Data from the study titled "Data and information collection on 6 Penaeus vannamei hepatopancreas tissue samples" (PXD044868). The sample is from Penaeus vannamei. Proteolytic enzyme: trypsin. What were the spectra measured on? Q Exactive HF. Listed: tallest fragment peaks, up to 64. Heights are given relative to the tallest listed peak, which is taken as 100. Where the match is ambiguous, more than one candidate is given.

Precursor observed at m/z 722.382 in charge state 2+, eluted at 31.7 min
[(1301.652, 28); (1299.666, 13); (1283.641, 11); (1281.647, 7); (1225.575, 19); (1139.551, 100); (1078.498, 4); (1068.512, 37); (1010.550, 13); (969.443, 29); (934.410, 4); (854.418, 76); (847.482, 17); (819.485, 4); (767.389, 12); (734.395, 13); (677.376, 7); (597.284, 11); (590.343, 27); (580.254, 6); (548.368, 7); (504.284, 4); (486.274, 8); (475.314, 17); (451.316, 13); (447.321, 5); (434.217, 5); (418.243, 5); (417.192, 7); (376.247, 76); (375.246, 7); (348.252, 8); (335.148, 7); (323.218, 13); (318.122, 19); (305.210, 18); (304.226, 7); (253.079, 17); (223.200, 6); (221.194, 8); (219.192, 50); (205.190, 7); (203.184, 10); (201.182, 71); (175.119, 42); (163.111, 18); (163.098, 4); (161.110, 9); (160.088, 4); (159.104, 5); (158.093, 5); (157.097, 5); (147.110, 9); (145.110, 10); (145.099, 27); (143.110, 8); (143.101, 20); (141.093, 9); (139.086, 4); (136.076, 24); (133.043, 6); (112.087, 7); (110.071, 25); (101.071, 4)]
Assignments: y1 (175.119), y2 (335.148), y3 (434.217), y4 (597.284), y6 (767.389), y7 (854.418), y8 (969.443), y9 (1068.512), b1 (376.247), b2 (475.314), b3 (590.343), b4 (677.376), b5 (734.395), b6 (847.482), b7 (1010.550), y1-NH3 (158.093), y2-NH3 (318.122), y3-NH3 (417.192), y4-NH3 (580.254), a1 (348.252), a2 (447.321), a6 (819.485), immonium R-NH3 (112.087), immonium C(cam) (133.043), immonium Y (136.076), whole tag (305.210)
Rank 1: [iTRAQ8plex]-AVDSGIYVC[Carbamidomethyl]R
Reliability: confident, 99%
Mods: an iTRAQ 8-plex tag on the N-terminus and carbamidomethylation on C9
Elemental formula: C55[13C]7H102N17[15N]O19S
Calculated monoisotopic mass: 1442.7495 Da
Intensity explained: 46%
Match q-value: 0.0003
From protein: Putative basement membrane-specific heparan sulfate proteoglycan core protein isoform X11 (C7M84_005268, A0A3R7SUV3)
Measured neutral mass: 1442.749 Da